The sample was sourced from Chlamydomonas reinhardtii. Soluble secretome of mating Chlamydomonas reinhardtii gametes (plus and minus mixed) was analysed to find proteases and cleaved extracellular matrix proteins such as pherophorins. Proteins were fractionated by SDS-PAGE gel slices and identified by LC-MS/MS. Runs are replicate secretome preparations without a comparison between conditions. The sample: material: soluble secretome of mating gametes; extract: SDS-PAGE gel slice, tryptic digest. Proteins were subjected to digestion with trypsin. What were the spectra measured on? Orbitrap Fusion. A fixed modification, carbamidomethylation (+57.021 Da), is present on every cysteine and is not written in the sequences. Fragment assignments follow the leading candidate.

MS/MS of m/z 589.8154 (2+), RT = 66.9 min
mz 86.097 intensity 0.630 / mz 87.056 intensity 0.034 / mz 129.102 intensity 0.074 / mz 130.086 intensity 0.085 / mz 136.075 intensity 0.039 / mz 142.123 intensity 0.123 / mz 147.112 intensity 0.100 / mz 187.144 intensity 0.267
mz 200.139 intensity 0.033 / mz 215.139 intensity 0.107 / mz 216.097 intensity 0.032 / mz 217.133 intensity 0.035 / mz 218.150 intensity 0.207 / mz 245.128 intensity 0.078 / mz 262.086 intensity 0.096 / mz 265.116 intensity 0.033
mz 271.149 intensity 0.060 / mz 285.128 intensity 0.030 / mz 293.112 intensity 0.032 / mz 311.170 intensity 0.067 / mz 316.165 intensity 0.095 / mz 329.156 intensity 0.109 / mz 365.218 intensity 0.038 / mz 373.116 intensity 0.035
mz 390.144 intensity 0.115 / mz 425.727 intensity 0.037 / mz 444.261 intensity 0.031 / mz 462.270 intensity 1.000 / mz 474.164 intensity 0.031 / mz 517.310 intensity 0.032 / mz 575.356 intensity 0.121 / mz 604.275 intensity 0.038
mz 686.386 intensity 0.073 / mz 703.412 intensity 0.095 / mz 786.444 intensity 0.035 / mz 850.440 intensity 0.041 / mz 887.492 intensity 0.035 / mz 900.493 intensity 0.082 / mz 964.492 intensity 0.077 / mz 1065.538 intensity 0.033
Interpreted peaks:
ion	m/z
y1 +K	147.112
y2 +A	218.150
y3 +F	365.218
y4 +P	462.270
y5 +I	575.356
y6 +Q	703.412
y7 +M(+15.99)	850.440
y7^2	425.727
y8 +N	964.492
y9 +T	1065.538
b2 +IT	215.139
b5 +NM(+15.99)Q	604.275
y1-H2O	129.102
y1-NH3	130.086
y2-H2O	200.139
y4-H2O	444.261
y6-NH3	686.386
y8-CH4SO	900.493
b3-H2O	311.170
a2	187.144
TN internal	216.097
PF-CO internal	217.133
PF internal	245.128
NM(+15.99) internal	262.086
PFA internal	316.165
NM(+15.99)Q internal	390.144
immonium L/I	86.097
immonium N	87.056
Leading candidate: ITNM(+15.99)QIPFAK
Estimated confidence: 0.99
PTMs: oxidation on M4; Formula: C53H87N13O15S; Theoretical neutral mass: 1177.6165 Da; Error: -0.2 ppm; Protein match: C-type lectin domain-containing protein (CHLRE_03g155750v5, A0A2K3DW02); Position in protein: 155-164; Precursor neutral mass: 1177.616 Da; Residues whose order the peaks leave open: none